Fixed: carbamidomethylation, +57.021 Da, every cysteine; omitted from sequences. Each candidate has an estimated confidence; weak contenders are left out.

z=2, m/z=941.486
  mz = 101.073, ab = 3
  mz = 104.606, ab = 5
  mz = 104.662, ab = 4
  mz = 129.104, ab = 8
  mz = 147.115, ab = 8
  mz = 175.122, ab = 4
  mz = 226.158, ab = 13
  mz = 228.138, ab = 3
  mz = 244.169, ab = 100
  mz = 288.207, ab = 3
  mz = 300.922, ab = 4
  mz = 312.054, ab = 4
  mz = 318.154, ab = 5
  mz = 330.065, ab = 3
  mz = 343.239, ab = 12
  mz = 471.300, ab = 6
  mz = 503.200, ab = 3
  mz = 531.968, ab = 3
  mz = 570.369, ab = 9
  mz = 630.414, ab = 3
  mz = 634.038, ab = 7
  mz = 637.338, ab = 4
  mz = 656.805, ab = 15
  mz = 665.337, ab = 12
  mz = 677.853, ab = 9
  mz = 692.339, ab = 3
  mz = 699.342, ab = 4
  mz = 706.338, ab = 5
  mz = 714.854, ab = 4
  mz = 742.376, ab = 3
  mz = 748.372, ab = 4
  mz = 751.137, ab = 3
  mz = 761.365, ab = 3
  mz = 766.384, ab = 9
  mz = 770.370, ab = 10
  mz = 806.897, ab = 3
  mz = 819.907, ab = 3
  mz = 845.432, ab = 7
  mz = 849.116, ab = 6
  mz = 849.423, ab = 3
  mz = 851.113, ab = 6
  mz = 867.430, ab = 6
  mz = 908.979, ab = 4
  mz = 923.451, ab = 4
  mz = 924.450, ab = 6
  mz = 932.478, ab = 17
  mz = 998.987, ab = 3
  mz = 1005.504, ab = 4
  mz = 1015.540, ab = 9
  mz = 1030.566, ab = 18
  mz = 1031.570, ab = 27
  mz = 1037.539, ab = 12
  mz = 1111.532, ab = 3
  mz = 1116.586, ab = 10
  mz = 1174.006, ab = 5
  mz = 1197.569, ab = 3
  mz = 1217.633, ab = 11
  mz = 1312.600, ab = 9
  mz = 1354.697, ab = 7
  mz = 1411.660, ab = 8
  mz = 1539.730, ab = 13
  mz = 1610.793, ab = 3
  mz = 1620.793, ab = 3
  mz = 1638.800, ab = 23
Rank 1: VGLEEHTTGICDVQVPK
How sure: firm
PTMs: only the fixed ones
Elemental formula: C80H132N22O28S
Theoretical neutral mass: 1880.9302 Da
Backbone bonds with an ion: 14 of 16
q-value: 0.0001
From protein: HPr kinase/phosphorylase (hprK, A0A2X0QPX5)
Protein positions: 246-262
Measured neutral mass: 1880.957 Da
Peak labels: y_2 = 244.169; b_15 = 1638.800; precursor-H2O²⁺ = 932.478; b_12²⁺ = 656.805; y_2-H2O = 226.158; b_14 = 1539.730; y_3 = 343.239; b_10 = 1037.539; b_6 = 665.337; y_11 = 1217.633; y_10 = 1116.586; b_14²⁺ = 770.370; y_5 = 570.369; b_12 = 1312.600; y_9 = 1015.540; b_7 = 766.384; y_12²⁺ = 677.853; a_2 = 129.104; b_13 = 1411.660; y_1 = 147.115; y_7 = 845.432; y_12 = 1354.697; b_8 = 867.430; y_4 = 471.300; b_9 = 924.450; b_13²⁺ = 706.338; a_6 = 637.338; b_7-H2O = 748.372; imm Q = 101.073; b_15²⁺ = 819.907; y_13²⁺ = 742.376; b_11 = 1197.569; b_8-H2O = 849.423; b_14-H2O²⁺ = 761.365; b_15-H2O = 1620.793; y_14²⁺ = 806.897; internal-CDVQ = 503.200; internal-VQ = 228.138

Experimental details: Recorded for this sample: material: bacterial cells; medium: meat simulation medium; time: exponential growth phase. Proteins were digested with trypsin. Run on Q Exactive HF-X, fragmented with HCD.